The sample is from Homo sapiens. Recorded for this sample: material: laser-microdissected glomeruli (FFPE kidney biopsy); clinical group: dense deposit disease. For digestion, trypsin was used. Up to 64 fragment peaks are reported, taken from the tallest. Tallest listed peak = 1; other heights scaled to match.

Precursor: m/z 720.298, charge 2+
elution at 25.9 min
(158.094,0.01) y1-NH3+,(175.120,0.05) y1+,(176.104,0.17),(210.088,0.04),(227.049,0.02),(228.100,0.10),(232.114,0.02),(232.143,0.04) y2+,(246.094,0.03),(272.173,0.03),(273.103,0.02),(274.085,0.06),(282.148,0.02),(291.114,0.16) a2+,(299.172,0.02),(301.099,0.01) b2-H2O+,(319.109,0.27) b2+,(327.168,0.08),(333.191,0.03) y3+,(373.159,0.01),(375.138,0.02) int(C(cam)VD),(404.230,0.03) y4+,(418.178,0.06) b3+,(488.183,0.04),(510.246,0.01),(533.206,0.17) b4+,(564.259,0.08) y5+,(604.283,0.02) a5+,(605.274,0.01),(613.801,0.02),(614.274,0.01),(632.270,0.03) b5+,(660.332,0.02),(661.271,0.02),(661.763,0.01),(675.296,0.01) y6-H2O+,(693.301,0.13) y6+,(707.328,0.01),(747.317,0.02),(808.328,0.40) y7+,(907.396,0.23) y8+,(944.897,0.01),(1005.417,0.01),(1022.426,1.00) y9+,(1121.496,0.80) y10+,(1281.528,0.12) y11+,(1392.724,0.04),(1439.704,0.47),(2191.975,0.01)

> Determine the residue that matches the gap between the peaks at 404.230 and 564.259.
Delta = 160.029; match: cysteine (C) with carbamidomethylation (residue mass 160.031).

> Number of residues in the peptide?
Length: 12 residues.

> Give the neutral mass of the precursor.
Applying (m/z − 1.00728) × 2 yields 1438.581 Da.

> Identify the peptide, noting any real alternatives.
(cam)-TC(cam)VDVDEC(cam)ATGR (fairly high)